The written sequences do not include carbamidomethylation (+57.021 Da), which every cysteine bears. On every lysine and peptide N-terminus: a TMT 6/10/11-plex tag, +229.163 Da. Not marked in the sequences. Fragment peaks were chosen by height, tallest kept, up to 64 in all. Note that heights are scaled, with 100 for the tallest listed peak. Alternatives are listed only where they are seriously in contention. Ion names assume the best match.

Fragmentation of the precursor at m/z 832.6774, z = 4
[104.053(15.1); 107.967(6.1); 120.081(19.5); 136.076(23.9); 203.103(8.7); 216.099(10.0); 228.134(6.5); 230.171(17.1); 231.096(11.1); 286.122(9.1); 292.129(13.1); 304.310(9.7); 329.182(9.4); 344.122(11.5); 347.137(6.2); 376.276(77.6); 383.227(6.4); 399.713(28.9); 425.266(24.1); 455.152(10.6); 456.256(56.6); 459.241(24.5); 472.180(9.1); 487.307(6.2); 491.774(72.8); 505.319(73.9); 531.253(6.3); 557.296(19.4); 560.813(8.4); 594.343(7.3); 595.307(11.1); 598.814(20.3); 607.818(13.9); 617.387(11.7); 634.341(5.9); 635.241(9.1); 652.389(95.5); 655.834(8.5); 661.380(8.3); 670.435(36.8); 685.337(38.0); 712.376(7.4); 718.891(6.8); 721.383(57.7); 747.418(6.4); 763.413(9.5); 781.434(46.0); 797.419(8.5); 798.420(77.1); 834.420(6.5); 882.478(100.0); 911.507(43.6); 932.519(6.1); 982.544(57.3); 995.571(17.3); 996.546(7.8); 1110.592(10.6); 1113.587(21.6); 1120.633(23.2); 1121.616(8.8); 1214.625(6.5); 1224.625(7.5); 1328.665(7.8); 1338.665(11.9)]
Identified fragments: 376.276 = y1 +K, 505.319 = y2 +E, 652.389 = y3 +F, 781.434 = y4 +E, 882.478 = y5 +T, 995.571 = y6 +I, 1110.592 = y7 +D, 1224.625 = y8 +N, 1338.665 = y9 +N, 459.241 = b2 +ND, 685.337 = b4 +PE, 798.420 = b5 +I, 911.507 = b6 +L, 982.544 = b7 +A, 1113.587 = b8 +M, 1214.625 = b9 +T, 1328.665 = b10 +N, 487.307 = y2-H2O, 763.413 = y4-H2O, 203.103 = internal TE-CO, 216.099 = internal TN, 228.134 = internal NL, 231.096 = internal TE, 292.129 = internal YQ, 329.182 = internal TNL, 344.122 = internal NND, 347.137 = internal MTN, 472.180 = internal QNND, 104.053 = immonium M, 120.081 = immonium F, 136.076 = immonium Y, 230.171 = whole tag
Hits:
1) NDPEILAMTNLVSAYQNNDITEFEK | 99%
Formula: C140[13C]8H233N33[15N]2O49S
Theoretical neutral mass: 3326.6746 Da
Mass error: +1.8 ppm
Matched intensity: 63%
Bonds covered: 17 of 24
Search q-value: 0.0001
Source protein: COP9 signalosome complex subunit 2 (Cops2, P61203)
Protein positions: 304-328
Species: Rattus norvegicus
Neutral mass: 3326.680 Da
Residues whose order the peaks leave open: N1-D2, P3-E4, L11-Q16

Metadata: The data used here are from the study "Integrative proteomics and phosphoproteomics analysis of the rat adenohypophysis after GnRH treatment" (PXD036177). The sample derives from Rattus norvegicus. The proteins had been digested by trypsin. Instrument used: Q Exactive HF. Fragmentation used: HCD.